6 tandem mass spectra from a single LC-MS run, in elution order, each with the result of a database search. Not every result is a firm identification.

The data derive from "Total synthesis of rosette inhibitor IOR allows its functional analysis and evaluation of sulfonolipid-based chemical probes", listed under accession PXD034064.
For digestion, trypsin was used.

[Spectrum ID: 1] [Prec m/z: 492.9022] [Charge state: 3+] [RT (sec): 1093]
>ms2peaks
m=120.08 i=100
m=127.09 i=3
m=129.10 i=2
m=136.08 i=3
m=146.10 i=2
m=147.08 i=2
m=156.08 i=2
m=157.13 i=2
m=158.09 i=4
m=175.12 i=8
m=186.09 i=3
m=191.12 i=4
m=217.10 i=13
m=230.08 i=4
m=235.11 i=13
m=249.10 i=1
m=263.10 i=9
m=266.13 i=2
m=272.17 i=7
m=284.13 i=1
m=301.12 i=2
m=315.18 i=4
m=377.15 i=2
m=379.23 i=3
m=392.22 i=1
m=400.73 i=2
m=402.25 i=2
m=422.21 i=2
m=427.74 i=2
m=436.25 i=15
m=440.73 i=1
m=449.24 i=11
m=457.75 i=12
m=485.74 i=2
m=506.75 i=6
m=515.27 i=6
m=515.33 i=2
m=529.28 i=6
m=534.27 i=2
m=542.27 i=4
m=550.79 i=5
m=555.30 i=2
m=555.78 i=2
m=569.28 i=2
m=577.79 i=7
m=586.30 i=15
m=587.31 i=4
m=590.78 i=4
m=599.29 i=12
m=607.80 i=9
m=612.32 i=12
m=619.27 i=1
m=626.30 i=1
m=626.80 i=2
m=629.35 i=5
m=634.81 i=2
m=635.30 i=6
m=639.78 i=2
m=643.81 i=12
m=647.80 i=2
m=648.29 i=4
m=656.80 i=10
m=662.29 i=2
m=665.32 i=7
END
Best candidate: FDNADNK(carb)GGSRPR
Match confidence: 0.90
Matched intensity: 66% | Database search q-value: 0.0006 | Residues the ladder does not order: G8-R11
What each peak is:
120.08: F immonium
235.11: a2
599.29: y11-17^2+
457.75: y8^2+
612.32: y6-17
449.24: y8-17^2+
656.80: y12-17^2+
263.10: b2
607.80: y11^2+
175.12: y1
272.17: y2
665.32: y12^2+
515.27: y9^2+
506.75: y9-17^2+
629.35: y6
550.79: y10^2+
542.27: y10-17^2+
158.09: y1-17
315.18: y6^2+
230.08: internal-DN
186.09: internal-NA
377.15: b3
555.30: y5-17
400.73: y7^2+
301.12: internal-DNA
392.22: y7-17^2+

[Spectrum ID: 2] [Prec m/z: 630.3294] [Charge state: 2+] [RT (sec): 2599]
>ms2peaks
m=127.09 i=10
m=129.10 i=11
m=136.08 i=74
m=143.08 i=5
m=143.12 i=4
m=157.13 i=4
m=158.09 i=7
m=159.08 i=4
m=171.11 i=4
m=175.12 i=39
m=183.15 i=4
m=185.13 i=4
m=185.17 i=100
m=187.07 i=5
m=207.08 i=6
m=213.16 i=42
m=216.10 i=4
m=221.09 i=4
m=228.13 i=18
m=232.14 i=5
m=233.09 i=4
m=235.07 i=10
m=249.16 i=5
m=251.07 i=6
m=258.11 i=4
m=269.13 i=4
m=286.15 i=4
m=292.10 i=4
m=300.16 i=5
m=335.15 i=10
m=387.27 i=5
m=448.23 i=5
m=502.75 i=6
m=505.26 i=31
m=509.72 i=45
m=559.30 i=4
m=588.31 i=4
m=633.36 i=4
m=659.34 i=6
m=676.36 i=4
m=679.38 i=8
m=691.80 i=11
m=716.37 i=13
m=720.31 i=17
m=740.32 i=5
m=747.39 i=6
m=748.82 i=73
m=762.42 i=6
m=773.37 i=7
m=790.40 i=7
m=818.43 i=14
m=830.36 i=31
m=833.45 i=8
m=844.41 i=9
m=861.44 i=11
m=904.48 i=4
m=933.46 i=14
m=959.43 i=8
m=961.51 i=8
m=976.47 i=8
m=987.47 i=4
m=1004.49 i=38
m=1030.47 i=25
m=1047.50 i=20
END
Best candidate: VIADANK[+43.0058]GLCGR
Match confidence: 0.40
What each peak is:
185.17: a2
213.16: b2
175.12: y1
505.26: y5
1030.47: y10-17
1047.50: y10
861.44: y8
335.15: y3
844.41: y8-17
976.47: y9
959.43: y9-17
790.40: y7
158.09: y1-17
773.37: y7-17
659.34: y6-17
300.16: internal-IAD
448.23: y4
232.14: y2
676.36: y6
258.11: internal-ADA

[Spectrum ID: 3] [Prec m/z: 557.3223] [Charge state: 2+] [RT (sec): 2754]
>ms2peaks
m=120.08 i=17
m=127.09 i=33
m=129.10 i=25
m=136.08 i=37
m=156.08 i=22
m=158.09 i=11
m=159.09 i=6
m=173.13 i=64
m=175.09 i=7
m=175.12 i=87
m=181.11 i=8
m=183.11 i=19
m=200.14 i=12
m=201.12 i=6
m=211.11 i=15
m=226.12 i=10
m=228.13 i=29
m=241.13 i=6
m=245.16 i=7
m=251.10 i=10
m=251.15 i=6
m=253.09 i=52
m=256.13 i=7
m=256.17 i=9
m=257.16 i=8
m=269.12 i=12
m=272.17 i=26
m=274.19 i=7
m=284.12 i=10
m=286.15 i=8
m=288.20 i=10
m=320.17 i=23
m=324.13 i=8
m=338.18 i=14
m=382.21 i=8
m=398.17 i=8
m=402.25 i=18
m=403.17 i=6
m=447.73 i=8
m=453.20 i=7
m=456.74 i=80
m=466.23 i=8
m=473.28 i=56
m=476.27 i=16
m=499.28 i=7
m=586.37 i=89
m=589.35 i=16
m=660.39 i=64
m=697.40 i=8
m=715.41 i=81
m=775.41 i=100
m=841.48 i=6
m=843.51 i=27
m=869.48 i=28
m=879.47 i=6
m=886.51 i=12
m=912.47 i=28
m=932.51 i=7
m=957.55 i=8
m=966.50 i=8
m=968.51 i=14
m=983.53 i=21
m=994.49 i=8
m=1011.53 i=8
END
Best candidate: INK(carb)ELANIR
Match confidence: 0.90
Matched intensity: 35% | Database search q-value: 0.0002 | Residues the ladder does not order: I1-N2
What each peak is:
586.37: y5
175.12: y1
715.41: y6
473.28: y4
228.13: b2
869.48: y7-17
983.53: y8-17
402.25: y3
211.11: b2-17
886.51: y7
200.14: a2
158.09: y1-17
288.20: y2
697.40: y6-18
382.21: b3-17
256.13: b4-17^2+

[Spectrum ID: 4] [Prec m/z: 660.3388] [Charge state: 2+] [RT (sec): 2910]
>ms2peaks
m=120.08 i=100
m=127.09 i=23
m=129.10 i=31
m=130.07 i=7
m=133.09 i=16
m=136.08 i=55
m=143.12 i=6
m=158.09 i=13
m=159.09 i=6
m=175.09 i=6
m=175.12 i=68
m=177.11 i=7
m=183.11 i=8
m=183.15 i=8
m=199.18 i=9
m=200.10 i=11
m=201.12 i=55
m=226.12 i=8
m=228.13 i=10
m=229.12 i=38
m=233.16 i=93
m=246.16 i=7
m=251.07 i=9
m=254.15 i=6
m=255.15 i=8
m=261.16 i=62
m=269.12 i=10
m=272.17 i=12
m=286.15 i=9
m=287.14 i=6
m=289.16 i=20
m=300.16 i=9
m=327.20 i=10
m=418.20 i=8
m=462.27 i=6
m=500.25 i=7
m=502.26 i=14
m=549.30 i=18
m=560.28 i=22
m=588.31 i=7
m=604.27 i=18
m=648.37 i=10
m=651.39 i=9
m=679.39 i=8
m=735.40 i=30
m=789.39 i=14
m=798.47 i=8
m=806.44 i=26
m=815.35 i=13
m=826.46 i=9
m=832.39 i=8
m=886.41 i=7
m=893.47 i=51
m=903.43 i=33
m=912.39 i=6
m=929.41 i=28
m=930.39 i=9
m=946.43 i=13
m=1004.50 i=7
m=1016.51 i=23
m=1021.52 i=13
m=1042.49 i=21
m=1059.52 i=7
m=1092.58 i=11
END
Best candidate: FLLNK(carb)GGEENR
Match confidence: 0.80
What each peak is:
120.08: F immonium
233.16: a2
175.12: y1
261.16: b2
929.41: y8-17
1042.49: y9-17
289.16: y2
604.27: y5
158.09: y1-17
946.43: y8
286.15: internal-K(carb)GG
832.39: y7
418.20: y3
1059.52: y9

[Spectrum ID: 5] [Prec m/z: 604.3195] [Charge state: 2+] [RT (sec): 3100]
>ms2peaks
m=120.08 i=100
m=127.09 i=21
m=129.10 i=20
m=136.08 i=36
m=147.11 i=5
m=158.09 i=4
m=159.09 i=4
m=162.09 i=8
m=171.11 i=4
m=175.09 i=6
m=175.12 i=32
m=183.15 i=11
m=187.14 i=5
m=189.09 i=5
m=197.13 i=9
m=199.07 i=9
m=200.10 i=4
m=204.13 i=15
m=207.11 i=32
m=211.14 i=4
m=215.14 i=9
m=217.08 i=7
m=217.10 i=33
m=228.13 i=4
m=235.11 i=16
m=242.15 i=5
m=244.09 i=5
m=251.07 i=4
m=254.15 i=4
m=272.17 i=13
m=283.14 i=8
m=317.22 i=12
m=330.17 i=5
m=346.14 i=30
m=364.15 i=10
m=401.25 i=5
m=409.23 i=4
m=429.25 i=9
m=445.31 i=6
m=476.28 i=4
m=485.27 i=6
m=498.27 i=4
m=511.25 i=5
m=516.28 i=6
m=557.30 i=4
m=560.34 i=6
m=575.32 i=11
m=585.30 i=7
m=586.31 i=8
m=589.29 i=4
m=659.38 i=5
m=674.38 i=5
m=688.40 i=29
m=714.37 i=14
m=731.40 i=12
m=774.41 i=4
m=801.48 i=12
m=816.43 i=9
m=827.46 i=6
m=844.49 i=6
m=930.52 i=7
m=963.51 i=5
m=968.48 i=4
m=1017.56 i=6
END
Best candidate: none found

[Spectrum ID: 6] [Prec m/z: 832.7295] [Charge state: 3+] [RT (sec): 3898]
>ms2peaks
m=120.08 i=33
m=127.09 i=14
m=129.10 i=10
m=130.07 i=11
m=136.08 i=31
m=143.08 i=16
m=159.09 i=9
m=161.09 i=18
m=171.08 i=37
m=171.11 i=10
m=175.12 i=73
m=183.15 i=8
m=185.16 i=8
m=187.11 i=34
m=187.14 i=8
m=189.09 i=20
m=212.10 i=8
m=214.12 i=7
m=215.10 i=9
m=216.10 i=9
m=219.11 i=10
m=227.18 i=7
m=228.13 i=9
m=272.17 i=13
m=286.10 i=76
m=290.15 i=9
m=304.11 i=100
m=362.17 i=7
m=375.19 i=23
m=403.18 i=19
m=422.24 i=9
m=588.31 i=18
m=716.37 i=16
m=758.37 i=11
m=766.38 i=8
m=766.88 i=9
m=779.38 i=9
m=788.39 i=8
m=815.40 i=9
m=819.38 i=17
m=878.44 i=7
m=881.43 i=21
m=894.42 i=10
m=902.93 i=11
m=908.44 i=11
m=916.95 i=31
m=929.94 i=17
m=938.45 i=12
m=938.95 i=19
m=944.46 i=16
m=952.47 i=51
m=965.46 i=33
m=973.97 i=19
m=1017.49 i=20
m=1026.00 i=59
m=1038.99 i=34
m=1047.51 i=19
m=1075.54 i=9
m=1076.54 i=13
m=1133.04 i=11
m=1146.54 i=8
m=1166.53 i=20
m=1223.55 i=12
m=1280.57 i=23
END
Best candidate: unknown